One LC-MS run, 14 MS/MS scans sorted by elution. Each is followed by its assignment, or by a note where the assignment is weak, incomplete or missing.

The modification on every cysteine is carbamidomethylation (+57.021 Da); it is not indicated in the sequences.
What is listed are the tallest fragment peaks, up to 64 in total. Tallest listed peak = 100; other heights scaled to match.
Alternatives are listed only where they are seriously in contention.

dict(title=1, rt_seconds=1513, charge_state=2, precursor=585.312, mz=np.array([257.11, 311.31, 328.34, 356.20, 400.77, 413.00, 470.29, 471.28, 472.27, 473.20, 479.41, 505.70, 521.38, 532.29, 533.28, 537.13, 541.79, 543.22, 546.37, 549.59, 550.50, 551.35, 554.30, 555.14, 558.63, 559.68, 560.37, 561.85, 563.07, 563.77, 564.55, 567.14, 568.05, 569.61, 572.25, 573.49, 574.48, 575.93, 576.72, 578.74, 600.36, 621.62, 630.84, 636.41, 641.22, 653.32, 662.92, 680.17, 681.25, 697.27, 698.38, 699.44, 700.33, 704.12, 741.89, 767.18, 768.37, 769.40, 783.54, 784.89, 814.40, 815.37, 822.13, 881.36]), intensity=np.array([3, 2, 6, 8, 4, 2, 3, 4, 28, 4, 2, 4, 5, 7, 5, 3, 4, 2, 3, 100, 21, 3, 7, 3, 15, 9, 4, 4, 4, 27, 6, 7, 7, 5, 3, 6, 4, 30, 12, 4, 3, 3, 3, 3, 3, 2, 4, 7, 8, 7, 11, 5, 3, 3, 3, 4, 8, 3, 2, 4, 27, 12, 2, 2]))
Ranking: {"AGAGVNN(deam)IPIDK": "70%", "AGAGVN(deam)NIPIDK": "20%"}
Peaks accounted for for the first candidate: y(4)+ = 472.27, y(7)+ = 814.40, y(11)++ = 549.59, b(4)+ = 257.11, b(5)+ = 356.20, b(6)+ = 470.29, b(8)+ = 698.38, b(8)-NH3+ = 681.25, precursor-H2O++ = 575.93, y(4)+ isotope = 473.20, b(8)+ isotope = 699.44, y(7)+ isotope = 815.37

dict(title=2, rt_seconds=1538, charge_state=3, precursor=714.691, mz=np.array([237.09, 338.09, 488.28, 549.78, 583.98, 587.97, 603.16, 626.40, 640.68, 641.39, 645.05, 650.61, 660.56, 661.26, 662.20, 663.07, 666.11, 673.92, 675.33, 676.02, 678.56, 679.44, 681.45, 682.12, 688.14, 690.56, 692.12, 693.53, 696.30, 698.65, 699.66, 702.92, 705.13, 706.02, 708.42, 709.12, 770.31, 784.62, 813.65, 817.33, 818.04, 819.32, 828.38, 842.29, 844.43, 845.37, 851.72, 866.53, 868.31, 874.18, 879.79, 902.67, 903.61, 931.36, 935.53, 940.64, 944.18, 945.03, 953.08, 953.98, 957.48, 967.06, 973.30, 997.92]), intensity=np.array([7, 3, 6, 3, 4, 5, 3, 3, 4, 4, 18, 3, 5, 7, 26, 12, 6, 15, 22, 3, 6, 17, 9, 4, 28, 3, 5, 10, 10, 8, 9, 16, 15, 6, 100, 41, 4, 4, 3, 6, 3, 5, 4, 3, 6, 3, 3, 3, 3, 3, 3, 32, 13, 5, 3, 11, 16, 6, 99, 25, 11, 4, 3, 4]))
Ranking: {"VHTGLTADCTKLEINPEDK picked at isotope +1": "99%"}
Peaks accounted for: y(4)+ = 488.28, y(7)+ = 844.43, y(8)+ = 957.48, y(11)++ = 673.92, y(15)++ = 874.18, y(16)++ = 902.67, y(17)++ = 953.08, y(18)+++ = 681.45, b(2)+ = 237.09, b(3)+ = 338.09, b(17)++ = 940.64, y(17)-H2O++ = 944.18, b(13)-H2O++ = 705.13, precursor-H2O+++ = 708.42, y(7)+ isotope = 845.37

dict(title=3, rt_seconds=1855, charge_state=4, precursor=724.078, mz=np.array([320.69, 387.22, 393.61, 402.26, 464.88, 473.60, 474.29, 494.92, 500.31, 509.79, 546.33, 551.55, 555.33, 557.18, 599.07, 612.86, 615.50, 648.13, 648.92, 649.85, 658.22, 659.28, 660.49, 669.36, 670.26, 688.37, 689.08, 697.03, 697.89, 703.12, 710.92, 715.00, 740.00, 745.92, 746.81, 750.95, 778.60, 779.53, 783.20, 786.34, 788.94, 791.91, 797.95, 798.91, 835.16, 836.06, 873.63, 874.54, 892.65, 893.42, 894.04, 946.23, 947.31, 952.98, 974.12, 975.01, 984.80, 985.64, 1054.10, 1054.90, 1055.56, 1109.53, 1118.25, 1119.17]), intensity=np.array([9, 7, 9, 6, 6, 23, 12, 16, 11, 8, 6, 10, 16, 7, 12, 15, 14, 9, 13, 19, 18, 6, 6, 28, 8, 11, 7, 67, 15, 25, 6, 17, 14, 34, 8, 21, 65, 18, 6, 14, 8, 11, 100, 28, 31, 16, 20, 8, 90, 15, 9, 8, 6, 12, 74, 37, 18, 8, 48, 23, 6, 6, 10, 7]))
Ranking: {"HGCSSEQCYDLYYQLDQDKLTIR picked at isotope +1": "90%"}
Peaks accounted for: y(7)+ = 873.63, y(8)++ = 494.92, y(10)++ = 615.50, y(11)++ = 697.03, y(12)++ = 778.60, y(13)++ = 835.16, y(13)+++ = 557.18, y(14)++ = 892.65, y(15)++ = 974.12, y(16)++ = 1054.10, y(17)++ = 1118.25, y(17)+++ = 745.92, y(18)+++ = 788.94, b(6)+ = 658.22, b(7)+ = 786.34, b(8)+ = 946.23, b(9)+ = 1109.53, b(9)++ = 555.33, b(10)++ = 612.86, b(11)++ = 669.36, b(12)++ = 750.95, b(15)++ = 952.98, b(19)+++ = 797.95, b(11)-H2O++ = 660.49, b(6)+ isotope = 659.28, y(7)+ isotope = 874.54

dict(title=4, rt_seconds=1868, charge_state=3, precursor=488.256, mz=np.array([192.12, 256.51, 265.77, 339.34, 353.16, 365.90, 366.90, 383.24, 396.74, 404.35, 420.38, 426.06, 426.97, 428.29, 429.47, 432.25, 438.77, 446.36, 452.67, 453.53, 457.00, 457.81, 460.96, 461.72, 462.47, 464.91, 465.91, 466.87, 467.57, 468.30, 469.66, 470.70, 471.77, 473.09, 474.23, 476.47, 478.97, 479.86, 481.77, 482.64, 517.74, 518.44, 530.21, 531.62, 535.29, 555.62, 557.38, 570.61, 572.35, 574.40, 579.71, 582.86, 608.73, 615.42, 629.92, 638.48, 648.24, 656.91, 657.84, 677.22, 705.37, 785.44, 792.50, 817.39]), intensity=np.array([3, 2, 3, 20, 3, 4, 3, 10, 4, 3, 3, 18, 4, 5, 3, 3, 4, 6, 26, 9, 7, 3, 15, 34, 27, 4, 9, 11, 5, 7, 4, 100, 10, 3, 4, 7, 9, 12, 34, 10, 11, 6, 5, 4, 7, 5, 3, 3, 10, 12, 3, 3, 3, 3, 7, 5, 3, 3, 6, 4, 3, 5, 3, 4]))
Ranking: {"ADKLIEDFFHAR picked at isotope +1": "99%"}
Peaks accounted for: y(3)+ = 383.24, y(4)+ = 530.21, y(5)+ = 677.22, y(5)++ = 339.34, y(6)+ = 792.50, y(6)++ = 396.74, y(8)++ = 517.74, y(9)++ = 574.40, y(10)++ = 638.48, y(10)+++ = 426.06, b(4)+ = 428.29, b(7)+ = 785.44, b(8)++ = 466.87, precursor-H2O+++ = 481.77

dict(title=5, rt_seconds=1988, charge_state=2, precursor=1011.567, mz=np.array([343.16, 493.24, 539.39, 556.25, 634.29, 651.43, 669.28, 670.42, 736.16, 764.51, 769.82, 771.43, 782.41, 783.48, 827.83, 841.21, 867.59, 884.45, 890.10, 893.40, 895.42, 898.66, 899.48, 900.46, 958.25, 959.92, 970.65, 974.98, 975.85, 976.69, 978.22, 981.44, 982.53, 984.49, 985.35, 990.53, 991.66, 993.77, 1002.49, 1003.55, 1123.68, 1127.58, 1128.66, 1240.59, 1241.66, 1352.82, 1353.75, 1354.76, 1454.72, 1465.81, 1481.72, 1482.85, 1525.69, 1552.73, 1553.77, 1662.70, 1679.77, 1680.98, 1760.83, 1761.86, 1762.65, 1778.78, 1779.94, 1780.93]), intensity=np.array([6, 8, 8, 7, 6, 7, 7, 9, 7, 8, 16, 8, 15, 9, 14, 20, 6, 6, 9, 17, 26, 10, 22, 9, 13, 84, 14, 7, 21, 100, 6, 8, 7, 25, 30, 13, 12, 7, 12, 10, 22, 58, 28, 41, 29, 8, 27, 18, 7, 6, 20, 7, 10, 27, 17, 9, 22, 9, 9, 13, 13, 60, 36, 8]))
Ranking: {"LLNQAQ(deam)LLLDQTNAAAVPK": "45%", "LLN(deam)QAQLLLDQTNAAAVPK": "40%", "LLNQ(deam)AQLLLDQTNAAAVPK": "10%"}
Peaks accounted for for the first candidate: y(3)+ = 343.16, y(6)+ = 556.25, y(7)+ = 670.42, y(8)+ = 771.43, y(9)+ = 899.48, y(11)+ = 1127.58, y(12)+ = 1240.59, y(13)+ = 1353.75, y(15)+ = 1553.77, y(17)++ = 898.66, b(6)+ = 669.28, b(7)+ = 782.41, b(8)+ = 895.42, b(10)+ = 1123.68, b(12)+ = 1352.82, b(16)+ = 1679.77, b(17)+ = 1778.78, y(6)-NH3+ = 539.39, y(14)-NH3+ = 1465.81, b(6)-H2O+ = 651.43, b(7)-H2O+ = 764.51, b(9)-H2O+ = 990.53, b(17)-H2O+ = 1760.83, b(17)-NH3+ = 1761.86, a(8)+ = 867.59, precursor-H2O++ = 1002.49, b(7)+ isotope = 783.48, y(9)+ isotope = 900.46, y(11)+ isotope = 1128.66, y(12)+ isotope = 1241.66, y(13)+ isotope = 1354.76, b(17)+ isotope = 1779.94

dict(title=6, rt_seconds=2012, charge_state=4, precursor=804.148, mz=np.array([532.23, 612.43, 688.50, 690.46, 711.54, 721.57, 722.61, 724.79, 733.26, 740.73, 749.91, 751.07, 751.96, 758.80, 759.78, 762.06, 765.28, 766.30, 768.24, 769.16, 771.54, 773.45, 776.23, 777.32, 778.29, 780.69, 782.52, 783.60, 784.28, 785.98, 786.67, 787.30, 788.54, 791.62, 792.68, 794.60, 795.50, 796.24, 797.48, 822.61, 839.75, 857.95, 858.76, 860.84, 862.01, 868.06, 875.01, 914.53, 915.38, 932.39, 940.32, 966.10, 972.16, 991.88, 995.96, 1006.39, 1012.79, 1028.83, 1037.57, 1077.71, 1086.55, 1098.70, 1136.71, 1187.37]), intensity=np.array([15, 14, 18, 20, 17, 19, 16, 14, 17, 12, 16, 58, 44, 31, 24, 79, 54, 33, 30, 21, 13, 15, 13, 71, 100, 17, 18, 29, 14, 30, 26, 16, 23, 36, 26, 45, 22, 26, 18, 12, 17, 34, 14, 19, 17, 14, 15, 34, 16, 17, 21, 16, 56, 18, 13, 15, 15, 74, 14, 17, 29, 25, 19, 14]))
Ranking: {"KLVEAAVETTDLDICLHLDHGADFEICK picked at isotope +1": "99%"}
Peaks accounted for: y(14)++ = 857.95, y(15)++ = 914.53, y(16)++ = 972.16, y(19)++ = 1136.71, y(20)++ = 1187.37, b(6)+ = 612.43, b(7)+ = 711.54, b(14)++ = 749.91, y(4)-NH3+ = 532.23, y(17)++ or y(27)+++ = 1028.83

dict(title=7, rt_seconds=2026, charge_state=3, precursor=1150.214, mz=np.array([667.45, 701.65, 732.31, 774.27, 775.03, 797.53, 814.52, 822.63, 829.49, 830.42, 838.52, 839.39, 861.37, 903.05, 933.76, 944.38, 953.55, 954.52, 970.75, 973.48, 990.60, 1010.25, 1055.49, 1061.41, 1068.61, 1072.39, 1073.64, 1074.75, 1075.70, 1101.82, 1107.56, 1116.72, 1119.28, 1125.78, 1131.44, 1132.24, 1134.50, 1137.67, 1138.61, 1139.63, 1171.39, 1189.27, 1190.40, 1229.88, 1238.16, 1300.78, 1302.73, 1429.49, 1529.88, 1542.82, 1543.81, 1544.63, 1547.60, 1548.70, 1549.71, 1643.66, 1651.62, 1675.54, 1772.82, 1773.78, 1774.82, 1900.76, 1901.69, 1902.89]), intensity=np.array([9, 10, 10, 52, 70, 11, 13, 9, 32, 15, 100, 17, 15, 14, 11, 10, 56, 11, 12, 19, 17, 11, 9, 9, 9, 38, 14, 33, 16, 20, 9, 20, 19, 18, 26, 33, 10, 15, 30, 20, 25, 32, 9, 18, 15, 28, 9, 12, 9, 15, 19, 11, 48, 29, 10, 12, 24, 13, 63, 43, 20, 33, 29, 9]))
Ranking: {"VLVDESCGLVVEEITEQPSSSQAEEQSAGEIK picked at isotope +1": "70%", "VLVDESCGLVVEEITEQ(deam)PSSSQAEEQSAGEIK": "10%", "VLVDESCGLVVEEITEQPSSSQ(deam)AEEQSAGEIK": "5%"}
Peaks accounted for for the first candidate: y(7)+ = 732.31, y(8)+ = 861.37, y(10)+ = 1061.41, y(11)+ = 1189.27, y(15)+ = 1547.60, y(15)++ = 774.27, y(16)+ = 1675.54, y(16)++ = 838.52, y(17)++ = 903.05, y(18)++ = 953.55, y(19)++ = 1010.25, y(20)++ = 1074.75, y(21)++ = 1138.61, y(23)++ = 1238.16, b(9)+ = 973.48, b(10)+ = 1072.39, b(13)+ = 1429.49, b(14)+ = 1542.82, b(15)+ = 1643.66, b(16)+ = 1772.82, b(17)+ = 1900.76, b(31)++ = 1651.62, y(16)-H2O++ = 829.49, b(18)-H2O++ or y(9)+ = 990.60, b(11)+ or y(11)-H2O+ = 1171.39, y(11)+ isotope = 1190.40, y(15)+ isotope = 1548.70, b(16)+ isotope = 1773.78, b(17)+ isotope = 1901.69

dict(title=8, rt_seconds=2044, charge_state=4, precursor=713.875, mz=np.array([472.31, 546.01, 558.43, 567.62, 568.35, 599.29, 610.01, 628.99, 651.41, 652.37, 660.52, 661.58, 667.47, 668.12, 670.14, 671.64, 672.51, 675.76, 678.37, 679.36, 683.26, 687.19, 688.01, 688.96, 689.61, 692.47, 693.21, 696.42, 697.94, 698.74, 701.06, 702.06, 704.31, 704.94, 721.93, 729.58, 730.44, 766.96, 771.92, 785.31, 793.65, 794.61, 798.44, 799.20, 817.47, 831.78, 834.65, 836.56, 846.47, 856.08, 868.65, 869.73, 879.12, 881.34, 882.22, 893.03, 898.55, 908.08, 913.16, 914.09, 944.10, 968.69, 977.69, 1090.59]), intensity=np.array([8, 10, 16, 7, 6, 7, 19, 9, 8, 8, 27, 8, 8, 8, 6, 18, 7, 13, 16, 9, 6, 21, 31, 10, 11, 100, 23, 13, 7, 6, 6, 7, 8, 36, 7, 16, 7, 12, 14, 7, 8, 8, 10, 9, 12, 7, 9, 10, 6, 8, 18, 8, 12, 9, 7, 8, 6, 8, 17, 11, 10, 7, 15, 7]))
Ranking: {"EKVEALDLGADDYITKPFGTSELLAR picked at isotope +1": "99%"}
Peaks accounted for: y(4)+ = 472.31, y(8)+ = 846.47, y(10)+ = 1090.59, y(10)++ = 546.01, y(12)++ = 660.52, y(14)++ = 798.44, y(15)++ = 856.08, y(18)++ = 977.69, b(7)+ = 785.31, b(8)+ = 898.55, b(12)++ = 628.99, b(14)++ = 766.96, b(15)++ = 817.47, y(6)+ or b(19)+++ = 688.01, b(16)++ or b(8)-NH3+ = 881.34

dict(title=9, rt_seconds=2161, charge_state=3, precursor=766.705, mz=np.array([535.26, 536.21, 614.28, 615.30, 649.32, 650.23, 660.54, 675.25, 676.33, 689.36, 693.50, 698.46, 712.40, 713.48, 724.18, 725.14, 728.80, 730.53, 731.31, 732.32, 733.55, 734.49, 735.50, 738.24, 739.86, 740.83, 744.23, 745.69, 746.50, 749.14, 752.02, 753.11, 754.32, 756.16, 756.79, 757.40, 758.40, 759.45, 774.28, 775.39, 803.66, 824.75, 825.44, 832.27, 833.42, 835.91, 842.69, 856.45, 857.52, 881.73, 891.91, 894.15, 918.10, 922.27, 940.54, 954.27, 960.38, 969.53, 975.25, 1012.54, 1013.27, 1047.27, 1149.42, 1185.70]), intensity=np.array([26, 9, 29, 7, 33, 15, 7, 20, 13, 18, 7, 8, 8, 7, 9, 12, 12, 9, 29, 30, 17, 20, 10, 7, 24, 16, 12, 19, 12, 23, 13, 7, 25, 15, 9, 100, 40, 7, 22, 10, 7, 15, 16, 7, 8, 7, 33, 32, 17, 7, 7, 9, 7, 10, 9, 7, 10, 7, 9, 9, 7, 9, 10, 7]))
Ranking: {"ICQLVFAQMDEEALNPYAGK picked at isotope +1": "90%"}
Peaks accounted for: y(5)+ = 535.26, y(6)+ = 649.32, y(8)+ = 833.42, y(15)++ = 842.69, y(16)++ = 891.91, b(5)+ = 614.28, b(7)+ = 832.27, b(8)+ = 960.38, y(5)+ isotope = 536.21, b(5)+ isotope = 615.30, y(6)+ isotope = 650.23

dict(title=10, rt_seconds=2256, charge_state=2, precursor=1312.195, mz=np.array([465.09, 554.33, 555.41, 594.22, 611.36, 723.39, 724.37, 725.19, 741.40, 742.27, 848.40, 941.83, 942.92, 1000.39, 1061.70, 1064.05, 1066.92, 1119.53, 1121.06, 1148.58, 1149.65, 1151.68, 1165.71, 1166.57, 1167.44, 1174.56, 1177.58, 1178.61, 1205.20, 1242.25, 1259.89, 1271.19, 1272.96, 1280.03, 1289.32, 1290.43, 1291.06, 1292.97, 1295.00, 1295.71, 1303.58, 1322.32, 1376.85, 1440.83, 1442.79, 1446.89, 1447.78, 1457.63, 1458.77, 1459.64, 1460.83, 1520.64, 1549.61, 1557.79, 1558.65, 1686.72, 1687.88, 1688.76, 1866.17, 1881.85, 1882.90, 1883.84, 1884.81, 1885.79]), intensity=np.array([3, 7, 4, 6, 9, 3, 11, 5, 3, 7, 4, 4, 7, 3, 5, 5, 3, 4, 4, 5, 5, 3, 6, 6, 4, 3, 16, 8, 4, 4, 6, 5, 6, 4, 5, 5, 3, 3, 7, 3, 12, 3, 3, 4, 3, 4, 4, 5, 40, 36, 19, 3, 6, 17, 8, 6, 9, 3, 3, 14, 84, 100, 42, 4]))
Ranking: {"QSAVNAGIPVEVPALTLN(deam)NLCGSGLK": "75%", "QSAVNAGIPVEVPALTLNN(deam)LCGSGLK": "10%"}
Peaks accounted for for the first candidate: y(8)+ = 848.40, y(11)+ = 1177.58, y(14)+ = 1458.77, y(15)+ = 1557.79, y(18)+ = 1882.90, b(8)+ = 741.40, b(12)+ = 1165.71, b(15)+ = 1446.89, y(14)-H2O+ = 1440.83, b(6)-NH3+ = 554.33, b(7)-NH3+ = 611.36, b(8)-H2O+ = 723.39, b(8)-NH3+ = 724.37, b(12)-NH3+ = 1148.58, b(8)-NH3+ isotope = 725.19, y(11)+ isotope = 1178.61, b(15)+ isotope = 1447.78, y(14)+ isotope = 1459.64, y(15)+ isotope = 1558.65, y(18)+ isotope = 1883.84

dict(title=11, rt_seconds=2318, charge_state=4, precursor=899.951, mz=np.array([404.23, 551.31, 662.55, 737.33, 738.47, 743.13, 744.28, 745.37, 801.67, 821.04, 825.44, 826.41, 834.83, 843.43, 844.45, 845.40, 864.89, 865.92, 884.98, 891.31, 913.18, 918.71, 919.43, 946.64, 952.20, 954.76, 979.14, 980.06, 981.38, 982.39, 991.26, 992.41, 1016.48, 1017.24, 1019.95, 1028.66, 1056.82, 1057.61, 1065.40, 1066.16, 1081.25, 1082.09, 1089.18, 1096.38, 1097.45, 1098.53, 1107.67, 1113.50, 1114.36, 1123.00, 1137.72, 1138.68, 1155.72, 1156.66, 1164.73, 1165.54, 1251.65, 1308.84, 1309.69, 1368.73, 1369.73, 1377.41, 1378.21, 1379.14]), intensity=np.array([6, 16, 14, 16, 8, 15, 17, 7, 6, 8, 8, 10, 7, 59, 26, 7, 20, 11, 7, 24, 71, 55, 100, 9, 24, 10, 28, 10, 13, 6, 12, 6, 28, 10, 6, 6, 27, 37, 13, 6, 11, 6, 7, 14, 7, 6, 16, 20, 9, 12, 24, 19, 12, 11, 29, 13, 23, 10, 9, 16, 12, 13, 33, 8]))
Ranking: {"IQGIGAGFVPDTLNTGVYDEIIKVDN(deam)EDAFATGR": "85%"}
Peaks accounted for: y(4)+ = 404.23, y(5)+ = 551.31, y(7)+ = 737.33, y(9)+ = 981.38, y(10)+ = 1096.38, y(12)++ = 662.55, y(17)++ = 979.14, y(18)++ = 1028.66, y(20)++ = 1107.67, y(21)++ = 1164.73, y(25)+++ = 918.71, b(8)+ = 744.28, b(9)+ = 843.43, b(17)++ = 821.04, b(21)++ = 1081.25, b(22)++ = 1137.72, b(25)++ = 1308.84, y(25)-H2O++ = 1368.73, b(9)-H2O+ = 825.44, b(9)-NH3+ = 826.41, b(13)-H2O+ or b(24)++ = 1251.65, y(7)+ isotope = 738.47, b(8)+ isotope = 745.37, b(9)+ isotope = 844.45, y(9)+ isotope = 982.39, y(10)+ isotope = 1097.45

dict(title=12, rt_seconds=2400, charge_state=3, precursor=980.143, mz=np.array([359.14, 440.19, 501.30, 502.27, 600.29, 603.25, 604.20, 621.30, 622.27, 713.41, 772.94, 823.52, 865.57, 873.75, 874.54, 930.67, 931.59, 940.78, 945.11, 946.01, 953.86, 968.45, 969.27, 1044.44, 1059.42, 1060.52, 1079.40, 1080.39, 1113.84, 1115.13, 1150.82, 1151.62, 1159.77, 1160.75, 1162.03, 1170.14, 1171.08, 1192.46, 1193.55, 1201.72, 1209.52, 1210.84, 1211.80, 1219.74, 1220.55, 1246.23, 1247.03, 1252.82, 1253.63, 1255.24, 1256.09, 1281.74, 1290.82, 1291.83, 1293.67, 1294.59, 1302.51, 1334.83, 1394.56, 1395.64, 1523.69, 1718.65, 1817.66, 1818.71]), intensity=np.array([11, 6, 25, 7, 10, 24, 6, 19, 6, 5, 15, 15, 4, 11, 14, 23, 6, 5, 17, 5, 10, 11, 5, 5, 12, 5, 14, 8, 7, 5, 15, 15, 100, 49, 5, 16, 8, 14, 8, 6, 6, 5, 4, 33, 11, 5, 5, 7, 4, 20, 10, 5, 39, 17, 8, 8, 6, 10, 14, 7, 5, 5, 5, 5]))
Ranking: {"N(deam)GVYSVPFDVLTTGANNESCVLVAADPK": "90%"}
Peaks accounted for: y(3)+ = 359.14, y(5)+ = 501.30, y(6)+ = 600.29, y(7)+ = 713.41, y(10)+ = 1059.42, y(12)+ = 1302.51, y(15)++ = 772.94, y(16)++ = 823.52, y(17)++ = 873.75, y(18)++ = 930.67, y(22)++ = 1159.77, y(23)++ = 1209.52, y(24)++ = 1252.82, b(6)+ = 621.30, b(10)+ = 1079.40, b(11)+ = 1192.46, b(12)+ = 1293.67, b(13)+ = 1394.56, b(22)++ = 1170.14, b(23)++ = 1219.74, b(24)++ = 1255.24, b(25)++ = 1290.82, b(6)-H2O+ = 603.25, b(24)-H2O++ = 1246.23, b(25)-H2O++ = 1281.74, y(5)+ isotope = 502.27, b(6)+ isotope = 622.27, y(10)+ isotope = 1060.52, b(10)+ isotope = 1080.39, b(11)+ isotope = 1193.55, b(12)+ isotope = 1294.59, b(13)+ isotope = 1395.64

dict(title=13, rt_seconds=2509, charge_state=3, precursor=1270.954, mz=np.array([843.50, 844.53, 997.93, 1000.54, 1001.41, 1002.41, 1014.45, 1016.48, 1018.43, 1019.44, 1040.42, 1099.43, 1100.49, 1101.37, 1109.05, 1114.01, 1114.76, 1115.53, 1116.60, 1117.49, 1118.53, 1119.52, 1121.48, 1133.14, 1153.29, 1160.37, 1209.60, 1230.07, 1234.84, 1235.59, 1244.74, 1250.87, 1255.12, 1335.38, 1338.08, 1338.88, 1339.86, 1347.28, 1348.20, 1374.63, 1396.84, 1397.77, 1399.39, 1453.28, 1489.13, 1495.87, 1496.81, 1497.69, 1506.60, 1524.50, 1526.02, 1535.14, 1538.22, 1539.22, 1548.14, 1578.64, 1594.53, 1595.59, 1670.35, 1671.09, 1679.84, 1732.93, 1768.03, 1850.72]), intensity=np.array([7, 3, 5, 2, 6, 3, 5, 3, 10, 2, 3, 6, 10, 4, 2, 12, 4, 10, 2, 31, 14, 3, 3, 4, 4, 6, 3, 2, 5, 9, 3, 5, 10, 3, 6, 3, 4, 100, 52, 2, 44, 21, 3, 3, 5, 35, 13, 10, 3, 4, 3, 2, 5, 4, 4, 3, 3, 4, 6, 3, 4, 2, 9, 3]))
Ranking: {"LANGDSFEAIVPQYLIDEQISDYITGNPDQNIEK picked at isotope +1": "90%"}
Peaks accounted for: y(7)+ = 843.50, y(9)+ = 1014.45, y(10)+ = 1115.53, y(13)+ = 1506.60, y(21)++ = 1234.84, y(23)++ = 1347.28, y(24)++ = 1396.84, y(25)++ = 1453.28, y(29)++ = 1670.35, b(10)+ = 1018.43, b(11)+ = 1117.49, b(20)++ = 1109.05, b(32)++ = 1768.03, y(12)-NH3+ = 1374.63, b(10)-H2O+ = 1000.54, b(10)-NH3+ = 1001.41, b(11)-NH3+ or b(20)-H2O++ = 1100.49, y(7)+ isotope = 844.53, b(10)-NH3+ isotope = 1002.41, b(10)+ isotope = 1019.44, y(10)+ isotope = 1116.60, b(11)+ isotope = 1118.53

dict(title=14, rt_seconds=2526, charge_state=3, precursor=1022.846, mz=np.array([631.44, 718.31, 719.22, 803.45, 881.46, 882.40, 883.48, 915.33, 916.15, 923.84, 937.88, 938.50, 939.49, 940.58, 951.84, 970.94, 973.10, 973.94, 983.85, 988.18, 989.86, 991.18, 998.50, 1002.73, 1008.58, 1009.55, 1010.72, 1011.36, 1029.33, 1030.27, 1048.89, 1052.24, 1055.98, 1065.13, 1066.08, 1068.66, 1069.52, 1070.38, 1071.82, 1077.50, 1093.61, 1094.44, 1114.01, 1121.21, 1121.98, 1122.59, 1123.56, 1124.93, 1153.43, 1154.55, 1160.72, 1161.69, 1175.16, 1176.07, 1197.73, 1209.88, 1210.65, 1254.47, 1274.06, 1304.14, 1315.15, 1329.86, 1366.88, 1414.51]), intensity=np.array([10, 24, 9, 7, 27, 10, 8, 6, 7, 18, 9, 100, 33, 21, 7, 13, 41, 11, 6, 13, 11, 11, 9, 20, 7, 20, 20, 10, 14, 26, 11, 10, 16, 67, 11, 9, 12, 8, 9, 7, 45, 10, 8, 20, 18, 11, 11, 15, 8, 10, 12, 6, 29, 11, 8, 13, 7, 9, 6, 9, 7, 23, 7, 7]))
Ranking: {"EYIGPIDQGIQEAMQN(deam)GVLAGYPVIDFK": "75%", "EYIGPIDQGIQEAMQ(deam)NGVLAGYPVIDFK": "10%"}
Peaks accounted for for the first candidate: y(6)+ = 718.31, y(7)+ = 881.46, y(8)+ = 938.50, y(9)+ = 1009.55, y(10)+ = 1122.59, y(18)++ = 991.18, y(22)++ = 1197.73, b(18)++ = 973.10, b(20)++ = 1065.13, b(21)++ = 1093.61, b(22)++ = 1175.16, b(25)++ = 1329.86, b(10)-NH3+ = 1069.52, b(20)-H2O++ = 1055.98, y(6)+ isotope = 719.22, y(7)+ isotope = 882.40, y(8)+ isotope = 939.49, b(10)-NH3+ isotope = 1070.38

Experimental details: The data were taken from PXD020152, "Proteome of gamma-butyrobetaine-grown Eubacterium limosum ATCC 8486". Taxon: Eubacterium limosum. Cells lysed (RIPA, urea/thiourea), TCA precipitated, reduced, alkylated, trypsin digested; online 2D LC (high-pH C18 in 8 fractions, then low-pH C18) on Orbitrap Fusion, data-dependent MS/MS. Sample details: strain: ATCC 8486; genome: CP019962.1; material: cells; treatment: gamma-butyrobetaine as growth substrate; dose: 50 mM; medium: defined anaerobic low salt medium. The proteins underwent trypsin digestion. What were the spectra measured on? Orbitrap Fusion. Low-resolution MS/MS; allow 0.5 m/z on fragment masses.